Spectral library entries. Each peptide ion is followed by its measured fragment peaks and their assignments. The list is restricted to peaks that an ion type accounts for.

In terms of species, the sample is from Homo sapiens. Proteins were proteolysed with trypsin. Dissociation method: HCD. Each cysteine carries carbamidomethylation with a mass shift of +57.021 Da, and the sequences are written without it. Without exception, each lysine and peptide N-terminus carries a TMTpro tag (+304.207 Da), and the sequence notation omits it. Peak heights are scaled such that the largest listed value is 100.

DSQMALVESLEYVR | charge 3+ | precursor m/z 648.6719
136.075 19 imm. Y
175.119 29 y1
201.123 11 int SL
243.133 11 int LE
305.215 15 intact tag
420.246 15 b1
437.249 13 y3
507.272 9 b2
566.289 12 y4
635.332 100 b3
679.375 10 y5
766.379 28 b4
837.410 46 b5
877.444 9 y7-18
895.450 34 y7
896.453 39 y7 isotope
950.493 12 b6
994.521 22 y8
995.522 27 y8 isotope
1107.602 9 y9
Match confidence: 99%

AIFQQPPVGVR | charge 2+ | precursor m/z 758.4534
120.081 18 imm. F
175.119 50 y1
294.180 16 int PPV
305.215 25 intact tag
348.258 24 a1
351.202 13 int PPVG
376.252 72 b1
450.269 15 int PPVGV
489.336 57 b2
607.354 94 y6-17
624.381 100 y6
636.404 35 b3
752.440 20 y7
764.462 42 b4
880.497 24 y8
892.521 53 b5
1027.565 52 y9
1140.649 46 y10
Match confidence: 99%

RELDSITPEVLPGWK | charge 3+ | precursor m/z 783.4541
155.081 12 int PG
159.091 41 imm. W
227.103 26 int PE
305.215 32 intact tag
326.170 18 int PEV
396.241 23 y4(2+)
409.739 16 b4(2+)
451.321 63 y1
560.320 25 b7(2+)
637.398 18 y2
673.367 98 b9(2+)
694.421 38 y3
722.902 18 b10(2+)
723.401 26 b10(2+) isotope
791.472 100 y4
818.473 22 b4
1345.729 25 b9
1530.885 13 y11
Match confidence: 99%